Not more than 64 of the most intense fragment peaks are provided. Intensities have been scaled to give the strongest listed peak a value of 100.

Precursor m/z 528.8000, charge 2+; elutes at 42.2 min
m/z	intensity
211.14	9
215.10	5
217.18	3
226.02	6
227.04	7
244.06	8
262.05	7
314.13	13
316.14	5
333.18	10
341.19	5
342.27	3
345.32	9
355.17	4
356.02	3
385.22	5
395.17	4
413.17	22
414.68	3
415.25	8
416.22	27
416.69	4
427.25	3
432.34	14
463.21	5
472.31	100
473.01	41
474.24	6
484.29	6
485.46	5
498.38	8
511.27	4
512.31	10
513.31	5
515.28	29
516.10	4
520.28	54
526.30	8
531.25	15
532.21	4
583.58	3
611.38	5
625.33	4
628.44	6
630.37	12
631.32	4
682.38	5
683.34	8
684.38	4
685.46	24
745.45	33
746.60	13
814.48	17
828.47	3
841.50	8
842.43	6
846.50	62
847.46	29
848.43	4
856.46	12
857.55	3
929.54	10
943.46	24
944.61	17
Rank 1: LPTDVVVADK (0.99)
Modified residues: none; Cleavages seen: 8 of 9; Observed mass: 1055.585 Da; Cleavage: one end was not made by the enzyme
Explained peaks: 262.05 = y2 | 333.18 = y3 | 432.34 = y4 | 531.25 = y5 | 630.37 = y6 | 745.45 = y7 | 846.50 = y8 | 943.46 = y9 | 472.31 = y9++ | 211.14 = b2 | 427.25 = b4 | 526.30 = b5 | 625.33 = b6 | 244.06 = y2-H2O | 316.14 = y3-NH3 | 828.47 = y8-H2O | 520.28 = precursor-H2O++ | 532.21 = y5 iso1 | 631.32 = y6 iso1 | 746.60 = y7 iso1 | 847.46 = y8 iso1 | 944.61 = y9 iso1

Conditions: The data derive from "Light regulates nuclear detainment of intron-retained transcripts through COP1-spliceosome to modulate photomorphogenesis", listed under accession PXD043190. Sampled organism(s): Arabidopsis thaliana. Conditions of this sample: genotype: DCS5 overexpression (YFP tag); treatment: immunoprecipitation bait DCS5 (YFP tag). Protein digestion was performed with trypsin. Tandem mass spectra were obtained on Orbitrap Fusion by means of HCD fragmentation. Expect fragment mass errors of up to 0.5 m/z.